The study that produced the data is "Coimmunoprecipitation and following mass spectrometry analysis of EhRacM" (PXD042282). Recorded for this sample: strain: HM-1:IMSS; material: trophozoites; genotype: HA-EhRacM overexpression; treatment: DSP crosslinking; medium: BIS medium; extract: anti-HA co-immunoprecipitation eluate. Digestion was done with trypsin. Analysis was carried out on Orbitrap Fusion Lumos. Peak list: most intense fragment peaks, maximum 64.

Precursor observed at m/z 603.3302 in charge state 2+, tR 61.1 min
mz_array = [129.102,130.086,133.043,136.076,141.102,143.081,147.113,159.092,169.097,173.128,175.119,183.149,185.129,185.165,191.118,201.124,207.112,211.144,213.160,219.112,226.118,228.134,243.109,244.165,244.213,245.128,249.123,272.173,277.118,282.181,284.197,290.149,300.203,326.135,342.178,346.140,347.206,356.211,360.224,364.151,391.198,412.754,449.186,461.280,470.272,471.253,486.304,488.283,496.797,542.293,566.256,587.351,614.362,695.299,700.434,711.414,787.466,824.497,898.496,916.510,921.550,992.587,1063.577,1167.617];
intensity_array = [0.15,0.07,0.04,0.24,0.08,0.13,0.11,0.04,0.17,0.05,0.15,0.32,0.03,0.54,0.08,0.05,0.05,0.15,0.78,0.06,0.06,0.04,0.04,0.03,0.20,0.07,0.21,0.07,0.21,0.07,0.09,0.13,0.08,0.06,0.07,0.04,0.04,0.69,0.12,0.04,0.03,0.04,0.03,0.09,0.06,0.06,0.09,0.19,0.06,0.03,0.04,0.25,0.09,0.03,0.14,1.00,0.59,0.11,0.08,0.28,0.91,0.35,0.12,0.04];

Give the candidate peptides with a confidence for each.
AAFESLVQNVK
Probability correct: 99%
Other candidates: none in contention

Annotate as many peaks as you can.
147.113 y1
360.224 y3
488.283 y4
587.351 y5
700.434 y6
787.466 y7
916.510 y8
1063.577 y9
143.081 b2
290.149 b3
129.102 y1-H2O
130.086 y1-NH3
470.272 y4-H2O
471.253 y4-NH3
898.496 y8-H2O
342.178 int(VQN)
346.140 int(FES-H2O)
364.151 int(FES)
Apparently also in the isolation window: VLAPLPQTIPR/2 at m/z 602.88, with y1 175.119, b2 213.160, y2 272.173, b3 284.197, y4 486.304, y5 614.362, y6 711.414, y7 824.497, y8 921.550, y9 992.587